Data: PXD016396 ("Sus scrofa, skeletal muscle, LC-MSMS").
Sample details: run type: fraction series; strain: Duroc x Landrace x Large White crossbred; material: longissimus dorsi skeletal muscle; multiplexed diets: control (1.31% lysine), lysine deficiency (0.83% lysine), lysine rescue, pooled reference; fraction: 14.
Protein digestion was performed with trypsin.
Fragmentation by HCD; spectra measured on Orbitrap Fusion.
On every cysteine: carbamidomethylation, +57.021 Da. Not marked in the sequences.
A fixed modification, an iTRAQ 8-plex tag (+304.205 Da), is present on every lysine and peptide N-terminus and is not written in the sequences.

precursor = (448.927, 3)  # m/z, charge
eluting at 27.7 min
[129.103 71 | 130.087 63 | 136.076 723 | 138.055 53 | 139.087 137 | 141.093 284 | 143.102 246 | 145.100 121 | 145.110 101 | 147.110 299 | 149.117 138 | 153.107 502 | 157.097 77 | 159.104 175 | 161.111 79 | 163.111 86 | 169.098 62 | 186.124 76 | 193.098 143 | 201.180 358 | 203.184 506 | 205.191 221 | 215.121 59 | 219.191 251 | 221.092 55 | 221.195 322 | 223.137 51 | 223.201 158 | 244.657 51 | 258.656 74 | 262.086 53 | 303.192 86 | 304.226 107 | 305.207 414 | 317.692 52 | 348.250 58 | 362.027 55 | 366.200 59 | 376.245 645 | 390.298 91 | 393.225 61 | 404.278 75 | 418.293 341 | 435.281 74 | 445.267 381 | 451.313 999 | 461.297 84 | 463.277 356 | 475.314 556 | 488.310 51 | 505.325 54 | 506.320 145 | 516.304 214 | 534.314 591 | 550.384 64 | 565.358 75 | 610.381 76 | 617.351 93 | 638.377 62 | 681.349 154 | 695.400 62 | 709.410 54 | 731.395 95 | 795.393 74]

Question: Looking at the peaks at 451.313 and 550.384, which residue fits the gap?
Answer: The gap amounts to 99.071; the matching residue is valine (V) at residue mass 99.068.

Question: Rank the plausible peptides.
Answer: ASAM(ox)NVK
Match confidence: 0.99

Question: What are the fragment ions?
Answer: y1 (451.313), b1 (376.245), b3 (534.314), cleaved tag (305.207), b2-H2O (445.267), b2 (463.277), b3-H2O (516.304), b4 (681.349), a3 (506.320), b5-CH4SO (731.395), b4-CH4SO (617.351), b5 (795.393), a2 (435.281), y2 (550.384), a1 (348.250)

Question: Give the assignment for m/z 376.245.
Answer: m/z 376.245 is due to b1, that is, the first residue (A), charge 1+.

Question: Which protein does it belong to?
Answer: Myomesin-1 (MYOM1, A0A480KXA1), residues 320 to 326 (shared; other genes: 2).